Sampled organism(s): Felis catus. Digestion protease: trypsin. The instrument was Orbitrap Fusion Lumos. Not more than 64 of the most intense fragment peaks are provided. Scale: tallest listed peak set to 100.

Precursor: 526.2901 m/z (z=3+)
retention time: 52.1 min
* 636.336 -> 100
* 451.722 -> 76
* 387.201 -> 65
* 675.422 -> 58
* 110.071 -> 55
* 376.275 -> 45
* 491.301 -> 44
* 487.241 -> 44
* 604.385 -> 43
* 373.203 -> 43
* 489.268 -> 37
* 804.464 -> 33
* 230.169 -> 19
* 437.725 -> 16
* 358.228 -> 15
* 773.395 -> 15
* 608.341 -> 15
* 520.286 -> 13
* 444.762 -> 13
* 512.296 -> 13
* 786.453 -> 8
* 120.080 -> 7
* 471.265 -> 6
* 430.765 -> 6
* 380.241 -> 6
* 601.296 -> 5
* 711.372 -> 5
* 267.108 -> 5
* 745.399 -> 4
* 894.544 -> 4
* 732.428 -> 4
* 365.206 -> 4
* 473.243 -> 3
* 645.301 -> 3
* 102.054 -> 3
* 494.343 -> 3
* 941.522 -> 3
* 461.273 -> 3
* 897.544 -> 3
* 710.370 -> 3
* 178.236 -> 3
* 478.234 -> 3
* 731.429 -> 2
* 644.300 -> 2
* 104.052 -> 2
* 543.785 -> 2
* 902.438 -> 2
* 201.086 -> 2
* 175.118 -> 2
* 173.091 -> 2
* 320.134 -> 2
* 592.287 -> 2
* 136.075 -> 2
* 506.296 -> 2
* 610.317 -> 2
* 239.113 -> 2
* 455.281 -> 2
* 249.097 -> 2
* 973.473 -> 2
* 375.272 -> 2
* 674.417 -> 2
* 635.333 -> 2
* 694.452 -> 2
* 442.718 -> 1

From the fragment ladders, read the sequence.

The neutral mass of the precursor (m/z 526.2901, 3+) is 1575.848 Da.

y ladder, read from the C-terminal end, beginning with water plus a proton (19.018):
y1 376.275: +357.257 = K(+229.16)
y2 491.301: +115.026 = D
y3 604.385: +113.084 = L/I
y4 675.422: +71.037 = A
y5 804.464: +129.042 = E
y6 941.522: +137.058 = H
Mass difference, last y ion to MH+: 635.33 = a gap, left open

The b ions, taken from the N-terminus, build up from a proton (1.007):
b1 358.228: +357.221 = Q with the terminal +229.16
b2 489.268: +131.040 = M
b3 636.336: +147.068 = F
b4 773.395: +137.059 = H
b5 902.438: +129.043 = E
b6 973.473: +71.035 = A
Between the last b ion and the whole peptide (MH+ - H2O): 585.37 = a gap, left open

(+229.16)-QMFHEALDK(+229.16), calculated mass 1575.848 Da, is the peptide that was matched. Telling L from I takes more than these masses.

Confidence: almost certain, 99%
Labelled peaks:
102.054	imm. E
104.052	imm. M
110.071	imm. H
120.080	imm. F
173.091	internal-EA-CO
201.086	internal-EA
230.169	intact tag
239.113	internal-HE-CO
249.097	internal-HE-H2O
267.108	internal-HE
358.228	b1
376.275	y1
387.201	b4²⁺
442.718	b5-H2O²⁺
451.722	b5²⁺
461.273	a2
471.265	y6²⁺
478.234	b6-H2O²⁺
487.241	b6²⁺
489.268	b2
491.301	y2
520.286	precursor-H2O³⁺
543.785	b7²⁺
592.287	b8-H2O²⁺
601.296	b8²⁺
604.385	y3
608.341	a3
610.317	y8²⁺
636.336	b3
675.422	y4
745.399	a4
773.395	b4
786.453	y5-H2O
804.464	y5
902.438	b5
941.522	y6
973.473	b6